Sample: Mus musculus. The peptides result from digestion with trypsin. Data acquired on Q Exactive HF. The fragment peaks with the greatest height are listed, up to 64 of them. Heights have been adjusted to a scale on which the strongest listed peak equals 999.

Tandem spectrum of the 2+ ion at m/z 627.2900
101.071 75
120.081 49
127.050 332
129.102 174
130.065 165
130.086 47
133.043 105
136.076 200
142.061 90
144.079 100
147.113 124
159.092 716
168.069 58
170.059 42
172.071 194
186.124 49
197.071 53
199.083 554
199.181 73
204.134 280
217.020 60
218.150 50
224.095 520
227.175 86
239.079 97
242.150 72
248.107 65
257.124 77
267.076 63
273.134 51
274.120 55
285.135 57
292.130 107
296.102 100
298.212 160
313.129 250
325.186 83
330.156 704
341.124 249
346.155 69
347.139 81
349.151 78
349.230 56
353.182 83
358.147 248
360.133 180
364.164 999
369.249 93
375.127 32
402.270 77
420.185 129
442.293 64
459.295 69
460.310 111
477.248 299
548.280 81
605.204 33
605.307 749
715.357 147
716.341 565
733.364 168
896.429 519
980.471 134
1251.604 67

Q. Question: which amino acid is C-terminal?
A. Lysine [K].

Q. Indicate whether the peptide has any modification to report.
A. Yes, the peptide has carbamidomethylation on the N-terminus and carbamidomethylation on C8.

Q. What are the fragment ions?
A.
mz,ion
101.071,imm(Q)
129.102,y1-H2O
130.086,y1-NH3
133.043,imm(C(cam))
136.076,imm(Y)
144.079,a1
147.113,y1
159.092,imm(W)
172.071,b1
186.124,y2-H2O
204.134,y2
242.150,int(GAI)
257.124,int(QGA)
274.120,int(IC(cam))
292.130,int(YQ)
330.156,a2
341.124,b2-NH3
346.155,y3-H2O
347.139,y3-NH3
349.151,int(YQG)
358.147,b2
364.164,y3
420.185,int(YQGA)
477.248,y4
548.280,y5
605.307,y6
716.341,y7-NH3
733.364,y7
896.429,y8

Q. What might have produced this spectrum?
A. (cam)-NWYQGAIC(cam)GK, probability 85%; anything else, probability 15%

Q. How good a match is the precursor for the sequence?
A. With a calculated m/z of 627.2902, the error comes to -0.4 ppm.